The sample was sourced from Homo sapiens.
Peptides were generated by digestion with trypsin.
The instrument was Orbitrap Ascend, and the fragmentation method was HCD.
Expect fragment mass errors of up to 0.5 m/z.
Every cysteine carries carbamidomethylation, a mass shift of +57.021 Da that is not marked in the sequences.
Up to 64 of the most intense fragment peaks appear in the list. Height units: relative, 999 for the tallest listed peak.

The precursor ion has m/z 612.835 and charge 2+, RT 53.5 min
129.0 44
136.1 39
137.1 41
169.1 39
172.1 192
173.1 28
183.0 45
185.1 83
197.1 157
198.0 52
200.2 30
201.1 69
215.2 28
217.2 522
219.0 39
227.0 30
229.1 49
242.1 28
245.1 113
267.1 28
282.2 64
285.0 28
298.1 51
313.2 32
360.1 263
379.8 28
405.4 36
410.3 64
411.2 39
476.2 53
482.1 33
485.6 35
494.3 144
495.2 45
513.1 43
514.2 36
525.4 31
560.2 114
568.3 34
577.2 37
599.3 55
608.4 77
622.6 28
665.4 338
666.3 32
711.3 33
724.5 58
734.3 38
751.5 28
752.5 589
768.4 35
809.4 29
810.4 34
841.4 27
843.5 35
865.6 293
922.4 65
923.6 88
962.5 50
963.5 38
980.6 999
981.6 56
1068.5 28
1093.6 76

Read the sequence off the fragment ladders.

Neutral mass 1223.655 Da (precursor m/z 612.835, 2+).

Starting from water plus a proton (19.018), the y series reads from the C-terminus:
y(n) 185.1: +166.1 = a gap (residues unknown)
y(n) 298.1: +113.0 = L/I
y(n) 494.3: +196.2 = maybe P + V; order not shown
y(n) 608.4: +114.1 = N
y(n) 665.4: +57.0 = G
y(n) 752.5: +87.1 = S
y(n) 865.6: +113.1 = L/I
y(n) 980.6: +115.0 = D
y(n) 1093.6: +113.0 = L/I
What remains between the final y ion and the whole peptide (MH+)? 131.1 = M

b series (read from the N-terminus; start 1.007, a proton):
b2 245.1: +244.1 = maybe D + E, or F + P, or L/I + M, or M(+15.99) + P; order not shown
b3 360.1: +115.0 = D
b5 560.2: +200.1 = maybe A + E, or L/I + S, or T + V; order not shown

Result: MLDLSGN<gap 196.2>L<gap 166.1>, incomplete where a mass is shown. Mass does not tell L from I, so L stands for either.

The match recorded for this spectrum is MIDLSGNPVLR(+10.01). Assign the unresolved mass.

196.2 Da is PV, whose residues add up to 196.121.
166.1 Da is R(+10.01), whose residues add up to 166.109.
Peptide mass: 1223.657 Da (calculated).

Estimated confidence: 0.99
Annotated peaks:
m/z 185.1: y1
m/z 298.1: y2
m/z 494.3: y4
m/z 608.4: y5
m/z 665.4: y6
m/z 752.5: y7
m/z 865.6: y8
m/z 980.6: y9
m/z 1093.6: y10
m/z 245.1: b2
m/z 360.1: b3
m/z 560.2: b5
m/z 734.3: y7-H2O
m/z 962.5: y9-H2O
m/z 227.0: b2-H2O
m/z 599.3: b6-H2O
m/z 810.4: b8-H2O
m/z 217.2: a2
m/z 495.2: y4 iso1
m/z 666.3: y6 iso1
m/z 981.6: y9 iso1